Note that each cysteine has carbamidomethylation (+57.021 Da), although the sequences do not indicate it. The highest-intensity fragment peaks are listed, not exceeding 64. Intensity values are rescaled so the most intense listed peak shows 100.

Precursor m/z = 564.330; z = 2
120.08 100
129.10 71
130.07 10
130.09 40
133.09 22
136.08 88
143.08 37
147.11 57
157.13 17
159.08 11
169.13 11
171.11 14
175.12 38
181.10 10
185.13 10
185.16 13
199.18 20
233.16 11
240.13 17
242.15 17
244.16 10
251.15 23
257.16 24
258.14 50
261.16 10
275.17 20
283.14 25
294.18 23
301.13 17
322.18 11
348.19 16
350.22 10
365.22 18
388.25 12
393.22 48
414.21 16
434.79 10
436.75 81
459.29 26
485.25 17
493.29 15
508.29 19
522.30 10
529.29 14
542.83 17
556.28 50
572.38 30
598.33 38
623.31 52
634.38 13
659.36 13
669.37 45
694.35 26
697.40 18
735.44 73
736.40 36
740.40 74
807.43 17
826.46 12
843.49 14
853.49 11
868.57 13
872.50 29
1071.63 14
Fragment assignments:
m/z 147.11: y1 +K
m/z 275.17: y2 +Q
m/z 388.25: y3 +I
m/z 459.29: y4 +A
m/z 572.38: y5 +L
m/z 735.44: y6 +Y
m/z 872.50: y7 +H
m/z 436.75: y7^2
m/z 493.29: y8^2 +L
m/z 143.08: b1 +(carb)-V
m/z 393.22: b3 +LH
m/z 556.28: b4 +Y
m/z 669.37: b5 +L
m/z 740.40: b6 +A
m/z 853.49: b7 +I
m/z 129.10: y1-H2O
m/z 130.09: y1-NH3
m/z 257.16: y2-H2O
m/z 258.14: y2-NH3
m/z 365.22: a3
m/z 157.13: LA-CO internal
m/z 185.13: LA internal
m/z 242.15: IQ internal
m/z 251.15: LH internal
m/z 301.13: HY internal
m/z 348.19: YLA internal
m/z 414.21: LHY internal
m/z 485.25: HYLA internal
m/z 136.08: imm Y
Candidate: (carb)-VLHYLAIQK (99%)
Modified residues: carbamylation on the N-terminus
Formula: C53H86N14O13
Monoisotopic mass: 1126.6499 Da
Protein: Rab3 GTPase-activating protein catalytic subunit (RAB3GAP1, Q15042)
Position in protein: 764-772
Protein's organism: Homo sapiens

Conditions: Derived from Homo sapiens. Experimental condition: run type: fraction series; strain: HEK293; material: cells; dose: 1 mg peptide; fraction: 06. The protease here was trypsin. Frag. method: HCD.